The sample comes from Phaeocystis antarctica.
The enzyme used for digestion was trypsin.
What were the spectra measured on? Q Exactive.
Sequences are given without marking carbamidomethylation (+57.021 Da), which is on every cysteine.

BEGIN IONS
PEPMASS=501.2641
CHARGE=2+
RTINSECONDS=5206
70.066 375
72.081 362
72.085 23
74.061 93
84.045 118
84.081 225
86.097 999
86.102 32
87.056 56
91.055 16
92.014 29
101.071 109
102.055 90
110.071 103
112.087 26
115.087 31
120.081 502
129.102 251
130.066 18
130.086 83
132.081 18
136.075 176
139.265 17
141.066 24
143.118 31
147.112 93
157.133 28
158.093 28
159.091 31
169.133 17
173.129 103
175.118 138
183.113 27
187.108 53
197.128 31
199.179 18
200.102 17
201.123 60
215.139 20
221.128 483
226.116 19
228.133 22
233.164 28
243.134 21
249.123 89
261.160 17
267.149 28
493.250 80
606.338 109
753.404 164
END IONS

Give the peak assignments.
mz,ion
74.061,a1
86.097,Imm-L/I
87.056,Imm-N
112.087,Imm-R-NH3
120.081,Imm-F
158.093,y1-NH3
175.118,y1
221.128,a2
228.133,int. LN
233.164,int. FL-CO
249.123,b2
261.160,int. FL
493.250,y4
606.338,y5
753.404,y6

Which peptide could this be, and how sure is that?
TFFLNFGR (confidence 0.95)

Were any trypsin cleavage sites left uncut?
No missed cleavages.

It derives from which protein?
Uncharacterized protein (PANT1444_LOCUS16534, A0A7S0F2T6), residues 153 to 160.

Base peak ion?
The signal at m/z 86.097 corresponds to Imm-L/I, namely the immonium ion of leucine or isoleucine.

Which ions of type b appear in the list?
b2.